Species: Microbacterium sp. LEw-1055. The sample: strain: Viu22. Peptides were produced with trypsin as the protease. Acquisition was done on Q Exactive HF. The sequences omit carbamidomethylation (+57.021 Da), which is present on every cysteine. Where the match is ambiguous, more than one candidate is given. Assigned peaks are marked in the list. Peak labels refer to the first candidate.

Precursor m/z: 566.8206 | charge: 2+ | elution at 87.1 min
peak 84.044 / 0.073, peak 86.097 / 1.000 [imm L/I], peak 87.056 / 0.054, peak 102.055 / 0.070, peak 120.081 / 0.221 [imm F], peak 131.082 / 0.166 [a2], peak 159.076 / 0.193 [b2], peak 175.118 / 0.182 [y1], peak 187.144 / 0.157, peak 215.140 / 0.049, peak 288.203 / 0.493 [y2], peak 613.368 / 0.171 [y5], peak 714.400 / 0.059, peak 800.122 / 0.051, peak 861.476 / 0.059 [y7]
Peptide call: SALFTPLDLR
Confidence in the match: 0.99
Elemental formula: C52H85N13O15
Monoisotopic mass: 1131.6288 Da
Intensity explained: 83%
Backbone bonds with an ion: 5 of 9
Order taken from the database: S1-A2, F4-T5, P6-D8